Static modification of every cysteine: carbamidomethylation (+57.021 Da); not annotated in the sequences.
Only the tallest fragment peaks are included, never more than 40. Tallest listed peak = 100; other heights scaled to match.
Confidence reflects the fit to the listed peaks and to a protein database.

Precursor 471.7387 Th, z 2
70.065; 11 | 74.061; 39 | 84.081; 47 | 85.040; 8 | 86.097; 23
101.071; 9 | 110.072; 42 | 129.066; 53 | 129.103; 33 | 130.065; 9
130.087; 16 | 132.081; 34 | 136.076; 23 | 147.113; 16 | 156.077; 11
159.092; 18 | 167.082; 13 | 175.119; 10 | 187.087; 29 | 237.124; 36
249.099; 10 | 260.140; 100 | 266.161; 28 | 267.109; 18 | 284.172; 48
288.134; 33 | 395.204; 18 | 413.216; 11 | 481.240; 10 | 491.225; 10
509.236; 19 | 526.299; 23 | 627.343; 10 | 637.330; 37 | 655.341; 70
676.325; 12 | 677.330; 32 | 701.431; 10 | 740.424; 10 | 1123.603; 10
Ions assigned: a1+ (74.061); K-NH3 immonium (84.081); L/I immonium (86.097); H immonium (110.072); y1-H2O+ (129.103); y1-NH3+ (130.087); y1+ (147.113); W immonium (159.092); int EH-H2O (249.099); a2+ (260.140); y2-H2O+ (266.161); int EH (267.109); y2+ (284.172); b2+ (288.134); y3-H2O+ (395.204); y3+ (413.216); int EIEH (509.236); y4+ (526.299); y5-H2O+ (637.330); y5+ (655.341)
Best match: TWEIEHK
Confidence: 0.99
Modified residues: none; Elemental formula: C43H63N11O13; Mass error: +2.3 ppm; Share of listed intensity explained: 65%; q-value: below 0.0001; Protein: Glutamyl-tRNA(Gln) amidotransferase subunit A (gatA, A0A0B7GXQ5); Protein positions: 479-485

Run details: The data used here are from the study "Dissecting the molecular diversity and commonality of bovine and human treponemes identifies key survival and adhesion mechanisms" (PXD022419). The sample: organism: Treponema phagedenis; material: cell pellet. Digestion was done with trypsin. Tandem mass spectra were obtained on Q Exactive.